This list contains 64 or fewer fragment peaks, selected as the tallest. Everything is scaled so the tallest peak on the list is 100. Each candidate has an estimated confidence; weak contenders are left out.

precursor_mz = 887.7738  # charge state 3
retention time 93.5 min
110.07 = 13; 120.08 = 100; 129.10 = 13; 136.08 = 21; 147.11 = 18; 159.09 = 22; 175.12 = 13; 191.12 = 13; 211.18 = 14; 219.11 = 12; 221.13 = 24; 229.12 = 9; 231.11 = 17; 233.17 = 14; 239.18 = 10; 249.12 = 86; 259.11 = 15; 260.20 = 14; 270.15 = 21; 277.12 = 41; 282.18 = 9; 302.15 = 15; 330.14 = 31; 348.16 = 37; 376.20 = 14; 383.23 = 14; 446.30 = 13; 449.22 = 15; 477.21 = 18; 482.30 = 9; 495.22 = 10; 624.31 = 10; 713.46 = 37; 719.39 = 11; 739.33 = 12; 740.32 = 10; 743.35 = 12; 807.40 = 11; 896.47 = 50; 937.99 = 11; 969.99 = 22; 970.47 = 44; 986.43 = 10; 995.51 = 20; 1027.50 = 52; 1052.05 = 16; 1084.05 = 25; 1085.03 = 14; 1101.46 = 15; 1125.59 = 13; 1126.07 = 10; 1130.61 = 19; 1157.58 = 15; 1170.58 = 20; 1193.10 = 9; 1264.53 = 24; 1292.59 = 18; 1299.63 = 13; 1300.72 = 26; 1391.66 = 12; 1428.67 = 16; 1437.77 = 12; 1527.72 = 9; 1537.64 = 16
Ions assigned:
147.11 → y1 +K
260.20 → y2 +L
446.30 → y4 +SV
713.46 → y7 +GPL
1130.61 → y11
1300.72 → y13 +GI
1437.77 → y14 +H
719.39 → y14++
896.47 → y18++
969.99 → y19++ +M(+15.99)
1027.50 → y20++ +D
1084.05 → y21++ +I
1157.58 → y22++ +F
1193.10 → y23++ +A
277.12 → b2 +EF
348.16 → b3 +A
495.22 → b4 +F
129.10 → y1-H2O
937.99 → y19-CH4SO++
995.51 → y20-CH4SO++
1052.05 → y21-CH4SO++
259.11 → b2-H2O
330.14 → b3-H2O
477.21 → b4-H2O
249.12 → a2
191.12 → internal FA-CO
219.11 → internal FA
229.12 → internal ID
110.07 → immonium H
120.08 → immonium F
Top hit: EFAFIDM(+15.99)PDAAHGISSQDGPLSVLK
Probability correct: 0.99
Next best: -
Modified residues: oxidation on M7
Molecular formula: C118H181N29O39S
Monoisotopic mass: 2660.2792 Da
Cleavages seen: 13 of 24
From protein: Gasdermin-E (GSDME, O60443)
Location: 262-286
Organism: Homo sapiens
Neutral mass: 2660.300 Da
Residues whose order the peaks leave open: E1-F2, P8-A11, G13-I14, S15-D18, G19-L21, S22-V23
Likely co-fragmented peptide: TFVEESIYNEFLER (2+), giving y1 175.12, y6 807.40, y9 1170.58, y10 1299.63, y11 1428.67

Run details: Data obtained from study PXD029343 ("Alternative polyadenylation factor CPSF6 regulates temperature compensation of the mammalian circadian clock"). The biological material was derived from Homo sapiens. The sample: strain: U-2 OS; material: cells. The peptides result from digestion with trypsin. Spectra were recorded on Q Exactive HF using HCD fragmentation.